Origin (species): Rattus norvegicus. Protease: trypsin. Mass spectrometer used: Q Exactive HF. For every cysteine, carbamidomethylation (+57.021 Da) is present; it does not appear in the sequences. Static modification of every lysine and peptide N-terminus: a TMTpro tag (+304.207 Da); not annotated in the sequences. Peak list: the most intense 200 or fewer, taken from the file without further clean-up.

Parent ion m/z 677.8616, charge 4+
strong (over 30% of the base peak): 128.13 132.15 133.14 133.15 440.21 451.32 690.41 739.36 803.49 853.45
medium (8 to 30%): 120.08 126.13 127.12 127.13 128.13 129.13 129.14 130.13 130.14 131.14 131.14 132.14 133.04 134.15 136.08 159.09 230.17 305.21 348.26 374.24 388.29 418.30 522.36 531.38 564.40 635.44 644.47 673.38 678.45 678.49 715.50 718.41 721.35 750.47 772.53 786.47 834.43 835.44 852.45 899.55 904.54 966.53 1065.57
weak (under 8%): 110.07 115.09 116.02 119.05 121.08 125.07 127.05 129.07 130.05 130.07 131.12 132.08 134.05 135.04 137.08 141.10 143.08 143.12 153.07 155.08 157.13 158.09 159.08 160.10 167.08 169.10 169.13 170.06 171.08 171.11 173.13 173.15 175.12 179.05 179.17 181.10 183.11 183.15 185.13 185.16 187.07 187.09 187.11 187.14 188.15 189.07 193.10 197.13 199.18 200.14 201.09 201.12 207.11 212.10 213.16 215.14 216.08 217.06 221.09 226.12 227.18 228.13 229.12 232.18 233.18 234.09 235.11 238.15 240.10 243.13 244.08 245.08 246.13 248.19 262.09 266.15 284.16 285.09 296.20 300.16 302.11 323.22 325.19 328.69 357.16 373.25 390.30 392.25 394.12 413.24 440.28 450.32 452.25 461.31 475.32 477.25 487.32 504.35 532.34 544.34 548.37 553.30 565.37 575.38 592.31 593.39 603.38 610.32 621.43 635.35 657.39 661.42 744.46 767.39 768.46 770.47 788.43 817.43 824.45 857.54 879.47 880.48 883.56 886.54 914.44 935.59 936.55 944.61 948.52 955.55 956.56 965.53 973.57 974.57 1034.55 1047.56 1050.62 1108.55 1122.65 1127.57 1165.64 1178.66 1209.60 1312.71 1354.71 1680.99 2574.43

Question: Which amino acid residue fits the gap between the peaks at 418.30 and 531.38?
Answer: With a residue mass of 113.08, leucine or isoleucine (L/I) matches the gap of 113.08.

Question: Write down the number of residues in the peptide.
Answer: 18 residues long.

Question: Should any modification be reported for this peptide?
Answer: None.

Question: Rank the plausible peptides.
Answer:
1. LLLAGYDDFNCSVWDALK 0.99

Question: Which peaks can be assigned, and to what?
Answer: 120.08 imm. F | 121.08 imm. F M+1 | 126.13 tag reporter | 127.12 tag reporter | 127.13 tag reporter | 128.13 tag reporter | 128.13 tag reporter | 129.13 tag reporter | 129.14 tag reporter | 130.13 tag reporter | 130.14 tag reporter | 131.14 tag reporter | 131.14 tag reporter | 132.14 tag reporter | 132.15 tag reporter | 133.04 imm. C(cam) | 133.14 tag reporter | 133.15 tag reporter | 134.05 imm. C(cam) M+1 | 134.15 tag reporter | 136.08 imm. Y | 137.08 imm. Y M+1 | 159.09 imm. W | 160.10 imm. W M+1 | 300.16 int DAL | 305.21 whole tag | 390.30 a1 | 394.12 int YDD | 418.30 b1 | 451.32 y1 | 531.38 b2 | 564.40 y2 | 635.44 y3 | 644.47 b3 | 715.50 b4 | 750.47 y4 | 772.53 b5 | 935.59 b6 | 936.55 y5 | 1050.62 b7 | 1122.65 y7 | 1165.64 b8 | 1312.71 b9 | 1354.71 parent^2

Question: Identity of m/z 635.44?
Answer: The peak at m/z 635.44 is the ion y3, which here means the last 3 residues (ALK), charge 1+.

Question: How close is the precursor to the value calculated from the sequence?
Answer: theoretical_mz=677.8617; error=-0.1 ppm.

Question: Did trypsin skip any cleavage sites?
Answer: Missed sites: 0.